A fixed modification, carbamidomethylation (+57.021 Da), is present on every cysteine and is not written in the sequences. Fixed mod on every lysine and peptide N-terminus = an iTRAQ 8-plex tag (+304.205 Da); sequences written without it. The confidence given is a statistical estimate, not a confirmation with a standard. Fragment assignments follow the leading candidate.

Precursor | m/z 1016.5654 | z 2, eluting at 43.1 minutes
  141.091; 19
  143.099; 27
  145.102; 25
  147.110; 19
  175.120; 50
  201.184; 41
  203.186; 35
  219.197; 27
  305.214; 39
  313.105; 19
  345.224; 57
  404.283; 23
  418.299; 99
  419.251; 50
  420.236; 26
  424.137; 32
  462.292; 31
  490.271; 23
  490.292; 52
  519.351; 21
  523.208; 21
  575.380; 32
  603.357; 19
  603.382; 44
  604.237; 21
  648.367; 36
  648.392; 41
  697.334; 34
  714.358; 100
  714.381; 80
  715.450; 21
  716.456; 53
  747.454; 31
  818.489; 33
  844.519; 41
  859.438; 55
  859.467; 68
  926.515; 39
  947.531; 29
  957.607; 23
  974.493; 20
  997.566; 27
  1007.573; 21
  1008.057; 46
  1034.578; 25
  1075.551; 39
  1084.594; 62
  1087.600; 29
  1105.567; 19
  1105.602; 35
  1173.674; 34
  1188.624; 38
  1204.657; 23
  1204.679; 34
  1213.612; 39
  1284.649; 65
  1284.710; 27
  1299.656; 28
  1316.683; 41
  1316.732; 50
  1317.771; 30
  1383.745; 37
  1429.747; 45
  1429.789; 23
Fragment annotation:
  175.12 y1
  345.22 y3
  859.47 y8
  974.49 y9
  1075.55 y10
  1188.62 y11
  1316.68 y12
  1429.75 y13
  419.25 b1
  490.29 b2
  603.38 b3
  716.46 b4
  844.52 b5
  957.61 b6
  1173.67 b8
  1299.66 y12-NH3
  462.29 a2
  575.38 a3
  1007.57 p-H2O^2
  1008.06 p-NH3^2
  305.21 whole tag
Interpretation: NALLQLTDSQIADVAR
Assignment confidence: 0.99
Not ruled out: none
PTMs: only the fixed ones
Formula: C80[13C]7H150N25[15N]O29
Monoisotopic mass: 2031.1267 Da
Mass error: -5.2 ppm
Backbone bonds with an ion: 10 of 15
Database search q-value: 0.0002
Organism: Mus musculus
Neutral mass: 2031.116 Da

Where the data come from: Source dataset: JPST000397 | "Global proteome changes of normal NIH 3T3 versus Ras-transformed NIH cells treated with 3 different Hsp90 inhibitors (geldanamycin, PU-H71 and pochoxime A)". Source species: Mus musculus. Sample conditions: material: cultured fibroblast cells; time: 24 h treatment; medium: DMEM with 10% fetal bovine serum; mixed in run: normal NIH-3T3 and Ras-transformed NIH-3T3 cells treated with vehicle (DMSO), geldanamycin, PU-H71 or pochoxime A. Proteolysis: trypsin. Acquisition instrument: TripleTOF 5600.